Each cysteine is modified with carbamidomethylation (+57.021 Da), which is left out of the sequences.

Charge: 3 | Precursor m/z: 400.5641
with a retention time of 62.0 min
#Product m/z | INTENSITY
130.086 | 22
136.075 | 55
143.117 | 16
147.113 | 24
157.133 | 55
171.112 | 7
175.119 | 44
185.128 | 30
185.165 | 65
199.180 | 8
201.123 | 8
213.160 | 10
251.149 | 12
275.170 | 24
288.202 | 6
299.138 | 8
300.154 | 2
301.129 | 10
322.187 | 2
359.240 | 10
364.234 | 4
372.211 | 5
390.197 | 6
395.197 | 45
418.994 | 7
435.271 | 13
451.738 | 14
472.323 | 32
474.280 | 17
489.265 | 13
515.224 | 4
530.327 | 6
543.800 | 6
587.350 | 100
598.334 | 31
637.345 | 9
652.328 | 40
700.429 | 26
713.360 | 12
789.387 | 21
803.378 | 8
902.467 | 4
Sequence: IALLHYVDGAK (prob. 0.99)
Mods: none
Elemental formula: C56H90N14O15
Theoretical neutral mass: 1198.6710 Da
Mass error: -0.4 ppm
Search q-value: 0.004
Termini: one end was not made by the enzyme
Residues whose order the peaks leave open: G9-A10
Peak annotations: {"y1-NH3": 130.09, "Y immonium": 136.08, "y1": 147.11, "a2": 157.13, "b2": 185.13, "y2-NH3": 201.12, "internal LH": 251.15, "y3": 275.17, "internal HY": 301.13, "internal LLH": 364.23, "y4": 390.20, "y7^2": 395.20, "internal ALLH": 435.27, "y8^2": 451.74, "y5": 489.27, "internal HYVD": 515.22, "y10^2": 543.80, "y6": 652.33, "y7": 789.39, "y8": 902.47}

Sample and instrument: Proteolytic enzyme: trypsin. Which instrument? Q Exactive.